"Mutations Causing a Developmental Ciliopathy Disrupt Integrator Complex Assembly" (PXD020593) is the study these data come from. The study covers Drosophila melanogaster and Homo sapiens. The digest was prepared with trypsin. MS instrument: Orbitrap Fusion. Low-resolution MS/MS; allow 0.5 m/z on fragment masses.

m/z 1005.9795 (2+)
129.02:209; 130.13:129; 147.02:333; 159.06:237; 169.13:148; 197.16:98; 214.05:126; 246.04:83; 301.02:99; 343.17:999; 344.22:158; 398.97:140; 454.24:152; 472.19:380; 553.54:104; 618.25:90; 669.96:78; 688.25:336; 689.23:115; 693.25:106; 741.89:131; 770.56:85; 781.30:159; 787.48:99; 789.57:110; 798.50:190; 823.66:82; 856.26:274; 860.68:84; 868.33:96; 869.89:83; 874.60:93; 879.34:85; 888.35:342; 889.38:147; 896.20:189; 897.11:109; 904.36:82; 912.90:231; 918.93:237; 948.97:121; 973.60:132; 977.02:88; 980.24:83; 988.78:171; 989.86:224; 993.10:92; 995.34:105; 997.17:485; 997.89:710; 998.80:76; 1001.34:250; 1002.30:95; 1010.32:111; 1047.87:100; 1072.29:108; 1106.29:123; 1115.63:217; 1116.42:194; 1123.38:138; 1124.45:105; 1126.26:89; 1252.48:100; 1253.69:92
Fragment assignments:
- 147.02: y1+
- 246.04: y2+
- 343.17: y3+
- 472.19: y4+
- 688.25: y6+
- 888.35: y8+
- 1001.34: y9+
- 1115.63: y10+
- 1252.48: y11+
- 798.50: y15++
- 912.90: y17++
- 301.02: b2+
- 896.20: b8+
- 1010.32: b9+
- 1123.38: b10+
- 129.02: y1-H2O+
- 398.97: b3-NH3+
- 879.34: b8-NH3+
- 1106.29: b10-NH3+
- 868.33: a8+
- 997.17: parent-H2O++
- 997.89: parent-NH3++
- 689.23: y6+ isotope
- 889.38: y8+ isotope
- 897.11: b8+ isotope
- 1002.30: y9+ isotope
- 1124.45: b10+ isotope
Sequence: WNDTGNAHNISISEEPVK
How sure: confident, 99%
Other candidates: none close
Monoisotopic mass: 2009.9443 Da | Mass error: +0.1 ppm | Explained intensity: 58% | Cleavages seen: 12 of 17 | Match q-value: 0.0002 | Protein match: Telomere-associated protein RIF1 (Rif1, Q9XZ34) | Protein positions: 1194-1211 | Taxon: Drosophila melanogaster | Neutral mass: 2009.944 Da | Order not fixed by the main ion series: T4-A7, S11-I12, S13-E14